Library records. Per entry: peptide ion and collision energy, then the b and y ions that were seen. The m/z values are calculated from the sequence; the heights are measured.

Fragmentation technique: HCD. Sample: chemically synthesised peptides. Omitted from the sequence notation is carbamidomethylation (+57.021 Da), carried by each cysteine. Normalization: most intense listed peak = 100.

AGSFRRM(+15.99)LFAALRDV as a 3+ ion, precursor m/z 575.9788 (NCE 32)
644.373/100.0 [y6];791.441/83.1 [y7];573.336/82.8 [y5]
338.188/62.2 [b6++];118.086/46.7 [y1];904.525/41.4 [y8]
612.819/38.0 [b11++];233.113/32.4 [y2];669.361/28.0 [b12++]
502.298/27.2 [y4];129.066/19.2 [b2]

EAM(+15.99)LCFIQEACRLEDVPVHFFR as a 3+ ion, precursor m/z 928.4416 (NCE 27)
951.968/100.0 [y15++];1162.059/96.4 [y18++];1082.044/89.6 [y17++]
1218.601/57.0 [y19++];1008.510/54.8 [y16++];348.122/43.1 [b3]
802.436/41.0 [y6];887.938/38.7 [y14++];901.504/30.0 [y7]
401.722/29.6 [y6++];823.417/23.8 [y13++];787.898/16.5 [y12++]
451.256/16.0 [y7++];1016.531/14.5 [y8];707.883/12.2 [y11++]
621.237/10.7 [b5];175.119/8.7 [y1]

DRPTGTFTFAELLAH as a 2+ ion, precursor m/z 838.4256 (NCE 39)
156.077/100.0 [y1];227.114/32.1 [y2];1223.569/23.5 [b11]
876.421/7.8 [b8];272.135/6.0 [b2];438.714/5.2 [b8++]
340.198/5.1 [y3];1023.489/4.9 [b9];1336.653/4.9 [b12]
1094.526/4.4 [b10];775.373/3.8 [b7];547.767/3.0 [b10++]
1449.737/3.0 [b13];512.248/2.6 [b9++];628.305/2.5 [b6]
1520.774/2.0 [b14];453.282/1.6 [y4];612.288/1.0 [b11++]
527.257/0.9 [b5];1404.716/0.8 [y13];388.190/0.8 [b7++]
470.236/0.7 [b4];582.325/0.4 [y5];653.362/0.4 [y6]
369.188/0.3 [b3];1149.594/0.2 [y10]

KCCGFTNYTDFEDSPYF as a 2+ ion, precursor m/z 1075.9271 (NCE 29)
426.202/100.0 [y3];329.150/21.0 [y2];513.234/16.0 [y4]
1031.407/14.5 [b8];1132.455/11.6 [b9];653.253/11.1 [b5]
1247.482/10.9 [b10];868.344/10.7 [b7];754.301/8.0 [b6]
993.388/6.1 [b16++];863.330/6.0 [b14++];1394.550/4.9 [b11]
449.164/4.4 [b3];628.261/3.4 [y5];289.133/3.3 [b2]
911.856/3.2 [b15++];762.300/2.9 [b12++];506.185/2.4 [b4]
624.245/2.4 [b10++];166.086/2.1 [y1]

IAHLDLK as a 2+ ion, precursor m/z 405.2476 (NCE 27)
260.197/100.0 [y2];550.298/65.6 [b5];313.187/63.5 [y5++]
348.706/47.0 [y6++];147.113/43.8 [y1];625.367/39.1 [y5]
696.404/38.2 [y6];322.187/25.2 [b3];488.308/19.6 [y4]
185.128/14.0 [b2];375.224/10.0 [y3];435.271/6.8 [b4]
663.382/5.6 [b6]